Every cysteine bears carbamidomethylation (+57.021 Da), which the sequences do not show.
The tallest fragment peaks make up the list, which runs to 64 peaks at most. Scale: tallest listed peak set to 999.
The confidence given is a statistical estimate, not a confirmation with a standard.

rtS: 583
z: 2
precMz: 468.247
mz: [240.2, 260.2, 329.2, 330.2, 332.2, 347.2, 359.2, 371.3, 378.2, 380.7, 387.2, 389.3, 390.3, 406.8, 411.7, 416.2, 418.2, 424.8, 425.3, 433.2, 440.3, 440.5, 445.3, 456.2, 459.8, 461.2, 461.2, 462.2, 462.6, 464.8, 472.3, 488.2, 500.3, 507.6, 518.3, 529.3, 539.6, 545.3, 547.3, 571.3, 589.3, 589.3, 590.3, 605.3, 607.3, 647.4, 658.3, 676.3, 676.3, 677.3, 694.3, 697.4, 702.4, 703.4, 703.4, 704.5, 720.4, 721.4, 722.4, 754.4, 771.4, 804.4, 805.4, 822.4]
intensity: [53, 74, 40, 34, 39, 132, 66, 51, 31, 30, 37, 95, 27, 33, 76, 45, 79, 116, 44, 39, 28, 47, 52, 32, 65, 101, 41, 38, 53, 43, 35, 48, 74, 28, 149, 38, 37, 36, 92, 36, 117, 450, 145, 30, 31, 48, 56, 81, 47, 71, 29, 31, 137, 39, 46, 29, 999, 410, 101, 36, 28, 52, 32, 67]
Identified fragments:
260.2  y2
389.3  y3
518.3  y4
589.3  y5
720.4  y6
424.8  y7^2
347.2  b3
418.2  b4
547.3  b5
676.3  b6
804.4  b7
371.3  y3-H2O
500.3  y4-H2O
571.3  y5-H2O
702.4  y6-H2O
329.2  b3-H2O
529.3  b5-H2O
658.3  b6-H2O
590.3  y5+i
721.4  y6+i
805.4  b7+i
Likeliest peptide: SKMAEEKL
Assignment confidence: 0.99
Also possible: none
Modified residues: none | Molecular formula: C39H70N10O14S | Monoisotopic mass: 934.4794 Da | Intensity explained: 63% | Cleavages seen: 7 of 7 | Order not shown by the fragments: none

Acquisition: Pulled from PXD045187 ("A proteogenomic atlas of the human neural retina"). The material is from Homo sapiens. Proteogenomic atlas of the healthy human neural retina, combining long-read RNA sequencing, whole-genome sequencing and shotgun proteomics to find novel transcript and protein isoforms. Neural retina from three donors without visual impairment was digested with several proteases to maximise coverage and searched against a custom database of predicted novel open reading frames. Recorded for this sample: material: neural retina; clinical group: healthy (no visual impairment). The sample was digested using chymotrypsin. The peptides were measured on timsTOF Pro 2. Expect fragment mass errors of up to 0.5 m/z.